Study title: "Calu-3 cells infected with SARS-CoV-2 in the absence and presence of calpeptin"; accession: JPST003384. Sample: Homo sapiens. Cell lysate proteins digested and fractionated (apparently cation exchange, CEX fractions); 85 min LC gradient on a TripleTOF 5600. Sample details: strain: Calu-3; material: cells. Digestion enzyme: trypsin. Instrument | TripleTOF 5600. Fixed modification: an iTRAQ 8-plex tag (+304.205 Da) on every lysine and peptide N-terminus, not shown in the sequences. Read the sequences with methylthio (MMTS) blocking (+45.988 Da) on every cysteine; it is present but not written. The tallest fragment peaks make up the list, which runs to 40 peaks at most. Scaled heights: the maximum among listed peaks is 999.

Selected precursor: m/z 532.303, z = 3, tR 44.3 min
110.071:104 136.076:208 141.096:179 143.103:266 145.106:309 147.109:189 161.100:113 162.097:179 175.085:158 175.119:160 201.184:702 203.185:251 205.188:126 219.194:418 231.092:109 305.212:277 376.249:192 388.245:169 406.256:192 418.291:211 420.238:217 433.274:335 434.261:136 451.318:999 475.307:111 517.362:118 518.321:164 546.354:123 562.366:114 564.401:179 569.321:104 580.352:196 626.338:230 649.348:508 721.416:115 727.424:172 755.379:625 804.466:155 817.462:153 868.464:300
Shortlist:
1. TYGEIFEK, 99%
Modifications: only the fixed ones
Elemental formula: C60[13C]14H115N15[15N]2O21
Bond coverage: 7 of 7
Source protein: NADH dehydrogenase [ubiquinone] 1 subunit C2 (NDUFC2, O95298)
Protein positions: 107-114
Organism: Homo sapiens
Residues the ladder does not order: none
Labelled peaks:
- 136.076: immonium Y
- 305.212: whole tag
- 406.256: b1
- 451.318: y1
- 569.321: b2
- 580.352: y2
- 626.338: b3
- 727.424: y3
- 755.379: b4
- 868.464: b5